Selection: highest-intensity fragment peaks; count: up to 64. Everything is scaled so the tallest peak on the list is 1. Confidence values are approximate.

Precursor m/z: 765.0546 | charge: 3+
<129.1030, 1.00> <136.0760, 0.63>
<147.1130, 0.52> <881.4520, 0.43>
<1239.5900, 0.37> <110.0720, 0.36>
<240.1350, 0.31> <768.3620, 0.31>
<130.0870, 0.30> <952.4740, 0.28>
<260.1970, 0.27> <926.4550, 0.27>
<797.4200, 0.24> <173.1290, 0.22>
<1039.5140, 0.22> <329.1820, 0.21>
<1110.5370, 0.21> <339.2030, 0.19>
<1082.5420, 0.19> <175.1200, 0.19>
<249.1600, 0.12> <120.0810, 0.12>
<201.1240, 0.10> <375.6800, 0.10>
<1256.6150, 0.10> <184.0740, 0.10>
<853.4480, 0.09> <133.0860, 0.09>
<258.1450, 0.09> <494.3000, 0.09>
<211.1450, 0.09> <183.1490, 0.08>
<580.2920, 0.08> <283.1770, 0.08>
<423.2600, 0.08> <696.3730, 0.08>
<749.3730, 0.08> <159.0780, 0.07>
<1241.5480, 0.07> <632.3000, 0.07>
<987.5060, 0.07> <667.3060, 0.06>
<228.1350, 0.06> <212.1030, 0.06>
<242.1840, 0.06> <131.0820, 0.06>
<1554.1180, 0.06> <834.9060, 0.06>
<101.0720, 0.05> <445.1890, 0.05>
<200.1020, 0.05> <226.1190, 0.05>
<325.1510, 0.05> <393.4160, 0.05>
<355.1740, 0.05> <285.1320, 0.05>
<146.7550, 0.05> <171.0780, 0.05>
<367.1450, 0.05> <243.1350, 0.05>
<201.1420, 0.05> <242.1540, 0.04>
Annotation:
147.1130 → y(1) +K
260.1970 → y(2) +I
423.2600 → y(3) +Y
494.3000 → y(4) +A
696.3730 → y(6) +AM
797.4200 → y(7) +T
926.4550 → y(8) +E
355.1740 → b(3) +(-17.03)-QSR
580.2920 → b(5) +PQ
667.3060 → b(6) +S
768.3620 → b(7) +T
881.4520 → b(8) +I
952.4740 → b(9) +A
1039.5140 → b(10) +S
1110.5370 → b(11) +A
1239.5900 → b(12) +E
834.9060 → b(16)²⁺
129.1030 → y(1)-H2O
130.0870 → y(1)-NH3
242.1840 → y(2)-H2O
1082.5420 → y(20)-H2O²⁺
325.1510 → b(6)-H2O²⁺
375.6800 → b(7)-H2O²⁺
171.0780 → a(2)
853.4480 → a(8)
226.1190 → PQ internal
240.1350 → EK-H2O internal
258.1450 → EK internal
329.1820 → AEK internal
101.0720 → immonium Q
136.0760 → immonium Y
First choice: (-17.03)-QSRPQSTIASAEKETAMAYIK
Reliability: 0.99
PTMs: cyclisation to pyroglutamate on the N-terminus
Formula: C98H161N27O34S
Calculated mass: 2292.1420 Da
Precursor mass error: -0.0 ppm
Cleavages seen: 17 of 20
Protein match: NTF2 and RRM domain-containing protein (NCU07574, Q7S118)
Position in protein: 377-397
Species: Neurospora crassa
Residues whose order the peaks leave open: Q1-R3, P4-Q5

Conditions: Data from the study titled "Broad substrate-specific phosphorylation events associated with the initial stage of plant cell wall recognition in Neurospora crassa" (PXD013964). The sample was obtained from Neurospora crassa. Sample details: strain: FGSC 2489; genotype: wild type; medium: Vogel's salts, pre-grown on 2% sucrose; treatment: D-xylose; dose: 2 mM; time: 2 minute. Digestion: trypsin. The instrument was Q Exactive.